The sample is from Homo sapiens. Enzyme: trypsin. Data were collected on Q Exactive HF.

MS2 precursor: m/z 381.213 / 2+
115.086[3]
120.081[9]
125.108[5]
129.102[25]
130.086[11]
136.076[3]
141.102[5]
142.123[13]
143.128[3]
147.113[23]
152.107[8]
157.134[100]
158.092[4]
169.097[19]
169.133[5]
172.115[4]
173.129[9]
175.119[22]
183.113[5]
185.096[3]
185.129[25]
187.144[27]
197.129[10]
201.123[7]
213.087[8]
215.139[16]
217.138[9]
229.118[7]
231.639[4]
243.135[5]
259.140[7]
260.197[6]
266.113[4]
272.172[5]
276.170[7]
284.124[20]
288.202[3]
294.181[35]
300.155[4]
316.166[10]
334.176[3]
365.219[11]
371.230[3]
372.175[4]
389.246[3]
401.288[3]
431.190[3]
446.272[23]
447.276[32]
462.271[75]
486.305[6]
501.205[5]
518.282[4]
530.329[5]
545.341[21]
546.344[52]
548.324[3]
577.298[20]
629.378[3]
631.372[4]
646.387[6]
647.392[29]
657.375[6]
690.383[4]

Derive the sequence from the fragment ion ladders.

From precursor m/z 381.213 and charge 2+, the neutral mass comes to 760.411 Da.

Beginning at water plus a proton (19.018), read the y ions from the C-terminus:
y1 147.113: +128.095 = K
y2 294.181: +147.068 = F
y3 365.219: +71.038 = A
y4 462.271: +97.052 = P
y5 577.298: +115.027 = D
y6 690.383: +113.085 = L/I
Whole peptide (MH+) minus the last y ion: 71.04 = A

Starting from a proton (1.007), the b series reads from the N-terminus:
b2 185.129: +184.122 = possibly A + L/I (order not shown)
b3 300.155: +115.026 = D

The sequence assigned to this spectrum is ALDPAFK, and its computed mass is 760.412 Da. The ladders do not distinguish L from I.

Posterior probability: 99%
Identified fragments:
120.081 Imm-F
129.102 y1-H2O
130.086 y1-NH3
147.113 y1
157.134 a2
185.129 b2
231.639 y4++
276.170 y2-H2O
284.124 DPA internal
294.181 y2
300.155 b3
316.166 PAF internal
365.219 y3
431.190 DPAF internal
462.271 y4
577.298 y5
690.383 y6